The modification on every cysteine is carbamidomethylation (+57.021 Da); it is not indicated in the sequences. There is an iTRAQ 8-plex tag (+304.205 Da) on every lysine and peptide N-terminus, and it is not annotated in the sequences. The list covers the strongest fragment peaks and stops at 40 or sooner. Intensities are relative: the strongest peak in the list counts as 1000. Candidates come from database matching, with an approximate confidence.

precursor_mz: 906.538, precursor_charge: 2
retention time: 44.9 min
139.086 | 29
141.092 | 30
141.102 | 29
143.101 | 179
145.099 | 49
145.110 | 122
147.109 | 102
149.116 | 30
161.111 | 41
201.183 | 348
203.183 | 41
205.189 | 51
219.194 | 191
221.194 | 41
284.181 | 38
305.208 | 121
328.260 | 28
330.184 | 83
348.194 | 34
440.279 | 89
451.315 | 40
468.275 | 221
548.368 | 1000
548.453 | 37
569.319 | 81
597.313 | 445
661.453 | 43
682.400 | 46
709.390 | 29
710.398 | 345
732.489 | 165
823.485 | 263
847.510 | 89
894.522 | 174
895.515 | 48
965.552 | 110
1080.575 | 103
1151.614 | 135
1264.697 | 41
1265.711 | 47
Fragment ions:
- y1, 451.315
- y2, 548.368
- y3, 661.453
- y4, 732.489
- y5, 847.510
- b1, 468.275
- b2, 597.313
- b3, 710.398
- b4, 823.485
- b5, 894.522
- b6, 965.552
- b7, 1080.575
- b8, 1151.614
- b9, 1264.697
- a1, 440.279
- a2, 569.319
- a3, 682.400
- cleaved tag, 305.208
- b9 iso1, 1265.711
Peptide matches:
- YEILAAN(+0.98)AIPK (confidence 99%)
Modified residues: deamidation on N7 | Elemental formula: C70[13C]14H138N18[15N]2O23 | Calculated mass: 1811.0654 Da | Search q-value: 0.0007 | Observed mass: 1811.061 Da

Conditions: Digestion of the proteins employed trypsin. MS/MS acquired on Q Exactive.